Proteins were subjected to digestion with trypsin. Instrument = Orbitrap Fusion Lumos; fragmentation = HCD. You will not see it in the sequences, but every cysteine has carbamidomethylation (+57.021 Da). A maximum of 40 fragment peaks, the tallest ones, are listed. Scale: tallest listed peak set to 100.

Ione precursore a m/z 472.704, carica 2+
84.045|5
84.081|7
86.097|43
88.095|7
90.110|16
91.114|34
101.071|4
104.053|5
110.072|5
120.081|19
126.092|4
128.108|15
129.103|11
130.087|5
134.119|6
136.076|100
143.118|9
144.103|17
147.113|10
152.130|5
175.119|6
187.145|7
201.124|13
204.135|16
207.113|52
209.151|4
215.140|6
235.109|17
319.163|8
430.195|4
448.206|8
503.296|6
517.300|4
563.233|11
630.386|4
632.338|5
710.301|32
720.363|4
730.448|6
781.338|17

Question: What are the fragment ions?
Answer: 136.08 Imm-Y; 207.11 a2; 710.30 y6; 120.08 Imm-F; 235.11 b2; 781.34 y7; 204.14 y2; 129.10 y1-H2O; 563.23 y5; 147.11 y1; 319.16 y3; 448.21 y4; 84.08 Imm-K-NH3; 130.09 y1-NH3; 84.05 Imm-E-H2O; 430.20 y4-H2O

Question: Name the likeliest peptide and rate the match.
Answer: YAFDEDGK
How sure: very strong, 99%

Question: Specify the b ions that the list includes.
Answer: b2.

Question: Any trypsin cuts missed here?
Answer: Zero missed sites.

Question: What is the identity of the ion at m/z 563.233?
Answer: That peak, m/z 563.233, is y5: the last 5 residues (DEDGK), charge 1+.